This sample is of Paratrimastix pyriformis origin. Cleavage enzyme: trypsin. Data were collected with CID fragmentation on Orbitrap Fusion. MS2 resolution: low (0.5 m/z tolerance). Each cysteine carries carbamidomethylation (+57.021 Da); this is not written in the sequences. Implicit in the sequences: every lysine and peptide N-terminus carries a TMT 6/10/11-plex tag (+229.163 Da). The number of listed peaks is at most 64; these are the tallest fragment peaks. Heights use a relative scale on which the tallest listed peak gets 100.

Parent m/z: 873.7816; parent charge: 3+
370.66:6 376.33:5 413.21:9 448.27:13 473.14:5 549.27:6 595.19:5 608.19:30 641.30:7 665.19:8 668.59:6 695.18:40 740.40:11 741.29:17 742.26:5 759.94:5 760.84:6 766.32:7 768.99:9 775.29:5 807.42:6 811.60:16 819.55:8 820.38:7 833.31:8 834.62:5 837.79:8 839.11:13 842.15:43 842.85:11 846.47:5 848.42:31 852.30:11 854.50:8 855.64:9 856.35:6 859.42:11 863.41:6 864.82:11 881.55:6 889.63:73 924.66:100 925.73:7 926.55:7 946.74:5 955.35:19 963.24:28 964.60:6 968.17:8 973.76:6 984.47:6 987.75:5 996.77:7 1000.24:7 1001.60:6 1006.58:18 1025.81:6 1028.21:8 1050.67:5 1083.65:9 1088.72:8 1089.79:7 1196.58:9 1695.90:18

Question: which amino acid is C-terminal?
That is arginine (R).

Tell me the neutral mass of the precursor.
The value is 2618.323 Da, the product of (m/z − 1.00728) and 3.

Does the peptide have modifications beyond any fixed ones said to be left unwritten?
No, there is none to report.

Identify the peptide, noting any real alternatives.
GPVTGVAIPEDASLQLFSCSADR [firm, 99%]

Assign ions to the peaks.
448.27 -> y4+, 608.19 -> y5+, 641.30 -> b5+, 695.18 -> y6+, 740.40 -> b6+, 759.94 -> b14-H2O++, 768.99 -> b14++, 811.60 -> b7+, 833.31 -> b15++, 842.15 -> y7+, 848.42 -> y15++, 889.63 -> b16++, 924.66 -> b8+, 925.73 -> b8+ M+1, 955.35 -> y8+, 963.24 -> b17++, 1006.58 -> b18++, 1083.65 -> y9+, 1196.58 -> y10+, 1695.90 -> y15+

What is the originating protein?
U3 small nucleolar RNA-interacting protein 2 (PAPYR_4354, A0ABQ8UQ03), residues 182 to 204.

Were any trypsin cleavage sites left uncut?
Zero.